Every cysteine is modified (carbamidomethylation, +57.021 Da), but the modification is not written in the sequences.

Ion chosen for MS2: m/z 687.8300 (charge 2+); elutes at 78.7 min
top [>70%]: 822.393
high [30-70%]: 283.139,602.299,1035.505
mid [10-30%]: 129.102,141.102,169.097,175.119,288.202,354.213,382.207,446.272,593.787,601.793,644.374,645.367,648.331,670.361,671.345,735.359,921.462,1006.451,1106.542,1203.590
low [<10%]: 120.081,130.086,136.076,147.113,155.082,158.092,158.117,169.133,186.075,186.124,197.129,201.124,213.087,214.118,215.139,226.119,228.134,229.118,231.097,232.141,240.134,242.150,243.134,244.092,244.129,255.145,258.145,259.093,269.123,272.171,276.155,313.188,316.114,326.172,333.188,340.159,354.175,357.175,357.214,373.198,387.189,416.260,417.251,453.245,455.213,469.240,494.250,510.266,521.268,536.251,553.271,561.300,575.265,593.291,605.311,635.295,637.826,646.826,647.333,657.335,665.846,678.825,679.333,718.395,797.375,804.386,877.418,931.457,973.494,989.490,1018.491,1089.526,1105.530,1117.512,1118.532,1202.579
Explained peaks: {"internal AP-CO": 141.102, "y(1)-NH3": 158.092, "internal AP": 169.097, "y(1)": 175.119, "internal NV-CO": 186.124, "internal LT-H2O": 197.129, "internal DL-CO": 201.124, "internal NV": 214.118, "internal LT": 215.139, "internal DL": 229.118, "y(2)": 232.141, "internal APA": 240.134, "b(3)": 269.123, "internal PAN": 283.139, "y(3)": 333.188, "b(4)": 340.159, "internal APAN": 354.175, "internal PANV": 382.207, "internal DLTG": 387.189, "y(4)": 446.272, "internal PANVS": 469.240, "b(6)-NH3": 536.251, "b(6)": 553.271, "y(5)": 561.300, "y(12)-H2O^2+": 593.291, "y(12)-NH3^2+": 593.787, "y(12)^2+": 602.299, "y(13)^2+": 637.826, "y(6)": 648.331, "precursor-H2O^2+": 678.825, "precursor-H2O^2+ M+1": 679.333, "y(7)": 735.359, "y(8)-H2O": 804.386, "y(8)": 822.393, "y(9)": 921.462, "y(10)": 1035.505, "y(11)-NH3": 1089.526, "y(11)": 1106.542, "y(12)": 1203.590}
Shortlist:
1) [+43.0058]-GAPANVSSSDLTGR, probability 0.99
Modified residues: carbamylation on the N-terminus; Theoretical neutral mass: 1373.6535 Da; Backbone bonds with an ion: 13 of 13; From protein: Casein kinase I isoform epsilon (CSNK1E, P49674); Residues: 383-396; Species: Homo sapiens; Order not fixed by the main ion series: none

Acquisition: The sample was taken from Homo sapiens. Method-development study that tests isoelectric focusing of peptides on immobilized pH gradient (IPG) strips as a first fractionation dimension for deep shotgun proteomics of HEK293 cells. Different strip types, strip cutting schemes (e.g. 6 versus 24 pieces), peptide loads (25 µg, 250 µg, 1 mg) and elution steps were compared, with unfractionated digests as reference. The sample: run type: fraction series; strain: HEK293; material: cells; dose: 250 µg peptide; fraction: 01. Enzyme: trypsin. The fragmentation method was HCD.